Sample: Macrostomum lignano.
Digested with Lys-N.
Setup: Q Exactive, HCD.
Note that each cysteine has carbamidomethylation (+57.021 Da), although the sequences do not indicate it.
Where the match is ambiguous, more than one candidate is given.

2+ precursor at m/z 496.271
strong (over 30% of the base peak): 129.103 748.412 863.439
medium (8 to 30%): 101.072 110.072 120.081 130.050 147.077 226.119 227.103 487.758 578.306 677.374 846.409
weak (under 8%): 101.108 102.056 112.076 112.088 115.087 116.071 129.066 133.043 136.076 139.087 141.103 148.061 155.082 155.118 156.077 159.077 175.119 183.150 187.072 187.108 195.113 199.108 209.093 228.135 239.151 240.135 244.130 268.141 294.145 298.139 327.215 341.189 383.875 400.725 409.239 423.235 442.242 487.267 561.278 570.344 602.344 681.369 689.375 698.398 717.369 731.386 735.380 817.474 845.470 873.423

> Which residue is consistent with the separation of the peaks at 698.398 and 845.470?
The gap amounts to 147.072; the matching residue is phenylalanine (F) at residue mass 147.068.

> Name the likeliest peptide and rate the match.
1) KDAVRQFQ (99%)

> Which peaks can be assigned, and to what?
y1 147.077 | y2 294.145 | y4 578.306 | y5 677.374 | y6 748.412 | y7 863.439 | b2 244.130 | b6 698.398 | b7 845.470 | b7^2+ 423.235 | y1-H2O 129.066 | y1-NH3 130.050 | y4-NH3 561.278 | y6-NH3 731.386 | y7-NH3 846.409 | b2-H2O 226.119 | b2-NH3 227.103 | b3-NH3 298.139 | b4-NH3^2+ 199.108 | b6-NH3 681.369 | b6-NH3^2+ 341.189 | a1 101.108 | a7 817.474 | p-H2O^2+ 487.267 | p-NH3^2+ 487.758 | internal DA-CO 159.077 | internal DA 187.072 | internal AVR 327.215 | internal DAVR 442.242 | imm. Q 101.072 | imm. R-NH3 112.088 | imm. F 120.081

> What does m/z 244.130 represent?
Ion b2 is the peak at m/z 244.130: the first 2 residues (KD), charge 1+.

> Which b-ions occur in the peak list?
b2, b6 and b7.

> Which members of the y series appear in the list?
y1, y2, y4, y5, y6 and y7.